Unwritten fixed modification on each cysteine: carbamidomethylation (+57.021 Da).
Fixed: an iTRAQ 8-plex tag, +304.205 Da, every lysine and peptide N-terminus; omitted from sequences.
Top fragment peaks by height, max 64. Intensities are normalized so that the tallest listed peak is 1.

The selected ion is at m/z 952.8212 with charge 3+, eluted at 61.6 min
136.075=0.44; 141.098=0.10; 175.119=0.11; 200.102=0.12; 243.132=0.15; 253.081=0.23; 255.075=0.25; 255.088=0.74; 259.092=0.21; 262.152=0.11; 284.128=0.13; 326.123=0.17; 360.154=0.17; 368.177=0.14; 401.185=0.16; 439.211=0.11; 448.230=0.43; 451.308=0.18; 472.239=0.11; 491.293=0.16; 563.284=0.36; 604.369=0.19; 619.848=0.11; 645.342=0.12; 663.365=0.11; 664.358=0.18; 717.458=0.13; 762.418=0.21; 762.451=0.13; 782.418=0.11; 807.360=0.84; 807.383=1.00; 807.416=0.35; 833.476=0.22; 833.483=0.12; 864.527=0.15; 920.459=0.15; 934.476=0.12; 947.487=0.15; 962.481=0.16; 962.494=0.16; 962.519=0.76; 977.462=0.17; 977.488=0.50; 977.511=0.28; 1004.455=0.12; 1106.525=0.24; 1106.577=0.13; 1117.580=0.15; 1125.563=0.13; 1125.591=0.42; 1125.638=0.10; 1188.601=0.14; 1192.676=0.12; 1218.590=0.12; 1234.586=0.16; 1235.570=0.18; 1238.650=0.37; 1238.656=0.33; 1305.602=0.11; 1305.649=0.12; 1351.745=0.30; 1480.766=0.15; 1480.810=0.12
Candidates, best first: {"EQTVAEYLLEAAQEGLPFDWSR": 0.99}
Elemental formula: C122[13C]7H194N31[15N]O41
Calculated mass: 2855.4284 Da
Precursor mass error: +4.7 ppm
Intensity explained: 40%
Cleavages seen: 17 of 21
Neutral mass: 2855.442 Da
Order not fixed by the main ion series: E1-T3, P17-D19
Labelled peaks: {"807.383": "y6", "962.519": "b6", "977.488": "y8", "136.075": "imm. Y", "448.230": "y3", "1238.656": "b8", "1351.745": "b9", "1106.525": "y9", "833.476": "b5", "762.418": "b4", "360.154": "internal PFD", "1234.586": "y10", "920.459": "y7", "1480.766": "b10", "1125.563": "b7", "645.342": "b3-H2O", "663.365": "b3", "175.119": "y1", "262.152": "y2", "1305.602": "y11"}

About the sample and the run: The origin of the sample is Arachis hypogaea. Experimental condition: run type: fraction series; material: shell; extract: high-pH reversed-phase peptide fraction; itraq channels: mixed treatment conditions. The enzyme used for digestion was trypsin. Instrument: TripleTOF 5600.